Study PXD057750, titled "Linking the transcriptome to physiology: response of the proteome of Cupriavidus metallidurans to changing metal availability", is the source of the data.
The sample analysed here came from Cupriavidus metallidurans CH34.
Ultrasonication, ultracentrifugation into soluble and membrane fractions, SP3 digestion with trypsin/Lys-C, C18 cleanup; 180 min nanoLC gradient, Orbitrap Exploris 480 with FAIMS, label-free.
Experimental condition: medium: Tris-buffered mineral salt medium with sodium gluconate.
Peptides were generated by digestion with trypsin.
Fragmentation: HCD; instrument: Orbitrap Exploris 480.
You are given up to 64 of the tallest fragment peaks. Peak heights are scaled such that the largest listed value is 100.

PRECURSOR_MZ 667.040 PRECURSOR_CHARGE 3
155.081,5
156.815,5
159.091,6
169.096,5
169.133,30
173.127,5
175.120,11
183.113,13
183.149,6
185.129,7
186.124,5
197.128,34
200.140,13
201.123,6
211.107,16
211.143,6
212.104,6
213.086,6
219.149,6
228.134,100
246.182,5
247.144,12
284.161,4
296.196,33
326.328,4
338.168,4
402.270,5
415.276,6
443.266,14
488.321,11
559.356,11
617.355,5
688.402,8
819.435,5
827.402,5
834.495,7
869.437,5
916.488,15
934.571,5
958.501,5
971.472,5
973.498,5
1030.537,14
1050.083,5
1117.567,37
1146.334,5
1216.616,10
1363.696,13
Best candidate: LNIPVVFVSGGPMEAGK[Carbamidomethyl]VK (70%)
Precursor neutral mass: 1998.098 Da
Annotation: 246.182 [y2], 488.321 [y4], 559.356 [y5], 688.402 [y6], 819.435 [y7], 916.488 [y8], 973.498 [y9], 1030.537 [y10], 1117.567 [y11], 1216.616 [y12], 1363.696 [y13], 228.134 [b2], 211.107 [b2-NH3], 200.140 [a2], 155.081 [internal GP], 169.133 [internal PV-CO], 183.149 [internal IP-CO], 197.128 [internal PV], 211.143 [internal IP], 212.104 [internal GGP], 219.149 [internal VF-CO], 247.144 [internal VF], 296.196 [internal PVV], 443.266 [internal PVVF]